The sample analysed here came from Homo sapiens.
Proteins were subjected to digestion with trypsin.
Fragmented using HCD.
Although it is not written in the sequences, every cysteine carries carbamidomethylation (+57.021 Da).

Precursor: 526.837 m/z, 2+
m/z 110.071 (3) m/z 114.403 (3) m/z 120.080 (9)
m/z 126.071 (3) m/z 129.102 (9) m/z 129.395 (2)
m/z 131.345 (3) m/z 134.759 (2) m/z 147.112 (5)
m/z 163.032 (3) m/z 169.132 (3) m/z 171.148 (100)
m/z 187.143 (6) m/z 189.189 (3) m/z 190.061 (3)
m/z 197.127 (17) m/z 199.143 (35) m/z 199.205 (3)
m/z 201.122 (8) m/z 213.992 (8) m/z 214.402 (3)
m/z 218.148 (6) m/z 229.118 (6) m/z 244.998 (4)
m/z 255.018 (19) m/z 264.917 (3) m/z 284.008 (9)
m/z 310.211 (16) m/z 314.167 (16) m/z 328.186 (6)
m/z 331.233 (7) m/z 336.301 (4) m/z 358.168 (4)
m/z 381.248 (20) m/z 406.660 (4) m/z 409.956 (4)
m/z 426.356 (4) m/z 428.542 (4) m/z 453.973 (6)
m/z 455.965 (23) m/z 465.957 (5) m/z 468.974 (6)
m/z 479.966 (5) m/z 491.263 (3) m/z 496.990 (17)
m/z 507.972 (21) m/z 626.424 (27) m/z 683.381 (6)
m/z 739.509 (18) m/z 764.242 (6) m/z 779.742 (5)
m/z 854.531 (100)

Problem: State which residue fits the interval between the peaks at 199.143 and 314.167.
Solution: The difference is 115.024, which corresponds to asparagine (N) with deamidation, residue mass 115.027.

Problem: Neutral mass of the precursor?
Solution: Result 1051.659 Da; calc: (m/z − 1.00728) × 2.

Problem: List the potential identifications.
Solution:
* VVN(+0.98)IVPVIAK (very high)

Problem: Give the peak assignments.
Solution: 854.531 -> y8, 171.148 -> a2, 199.143 -> b2, 626.424 -> y6, 381.248 -> int. PVIA, 739.509 -> y7, 197.127 -> int. VP, 310.211 -> int. IVP, 314.167 -> b3, 129.102 -> y1-H2O, 201.122 -> y2-NH3, 331.233 -> y3, 218.148 -> y2, 229.118 -> int. N(+0.98)I, 328.186 -> int. VN(+0.98)I, 147.112 -> y1, 169.132 -> int. VP-CO

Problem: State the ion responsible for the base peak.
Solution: The m/z 854.531 peak is y8, meaning the last 8 residues (NIVPVIAK), charge 1+.